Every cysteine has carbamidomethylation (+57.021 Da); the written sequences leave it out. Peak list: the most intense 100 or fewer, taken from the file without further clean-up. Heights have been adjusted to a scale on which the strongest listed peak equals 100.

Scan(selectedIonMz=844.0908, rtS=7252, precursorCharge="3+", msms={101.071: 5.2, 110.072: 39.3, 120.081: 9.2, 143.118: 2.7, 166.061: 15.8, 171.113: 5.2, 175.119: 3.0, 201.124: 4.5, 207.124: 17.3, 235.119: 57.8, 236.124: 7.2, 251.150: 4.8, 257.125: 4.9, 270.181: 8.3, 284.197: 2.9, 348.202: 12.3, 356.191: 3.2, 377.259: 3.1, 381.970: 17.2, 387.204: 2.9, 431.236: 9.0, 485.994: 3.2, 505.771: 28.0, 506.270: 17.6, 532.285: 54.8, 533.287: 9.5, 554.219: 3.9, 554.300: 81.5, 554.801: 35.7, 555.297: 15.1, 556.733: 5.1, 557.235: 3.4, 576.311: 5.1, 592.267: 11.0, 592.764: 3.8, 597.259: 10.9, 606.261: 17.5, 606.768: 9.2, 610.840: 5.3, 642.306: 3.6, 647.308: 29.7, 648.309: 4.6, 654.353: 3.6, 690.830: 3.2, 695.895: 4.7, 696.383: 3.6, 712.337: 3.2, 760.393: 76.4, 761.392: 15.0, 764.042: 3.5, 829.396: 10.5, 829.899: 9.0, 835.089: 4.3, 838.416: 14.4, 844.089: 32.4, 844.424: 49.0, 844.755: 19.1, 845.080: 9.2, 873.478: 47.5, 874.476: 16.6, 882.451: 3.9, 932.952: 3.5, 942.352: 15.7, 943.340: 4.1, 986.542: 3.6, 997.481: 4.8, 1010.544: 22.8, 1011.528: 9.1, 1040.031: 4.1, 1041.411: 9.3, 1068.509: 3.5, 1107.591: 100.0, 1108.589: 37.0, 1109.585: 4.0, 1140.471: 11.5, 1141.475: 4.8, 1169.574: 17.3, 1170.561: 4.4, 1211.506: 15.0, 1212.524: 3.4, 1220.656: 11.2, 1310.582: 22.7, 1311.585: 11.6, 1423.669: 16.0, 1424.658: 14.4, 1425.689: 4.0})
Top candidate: IHNKLEFPQIIYMDRYMYR, probability 45%
Measured neutral mass: 2529.251 Da
Fragment annotation: 1107.591 = b9, 554.300 = b9++, 235.119 = y3++, 844.424 = precursor+++ 13C, 110.072 = imm H, 1108.589 = b9 13C, 554.801 = b9++ 13C, 844.089 = precursor+++, 1310.582 = y9, 844.755 = precursor+++ 13C2, 1169.574 = b18-H2O++, 1423.669 = y10, 555.297 = b9++ 13C2, 838.416 = precursor-NH3+++, 1311.585 = y9 13C, 1220.656 = b10, 120.081 = imm F, 610.840 = b10++, 101.071 = imm Q, 251.150 = b2, 1109.585 = b9 13C2, 712.337 = y10++, 175.119 = y1

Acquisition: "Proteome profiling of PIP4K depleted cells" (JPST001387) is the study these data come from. Taxonomy: Homo sapiens. U2OS cells depleted of PIP4K2A, PIP4K2B or both; proteome digestion and LC-MS/MS on a Q Exactive. Conditions of this sample: strain: U2OS; material: cells. Digestion was done with trypsin. Instrument for these spectra: Q Exactive.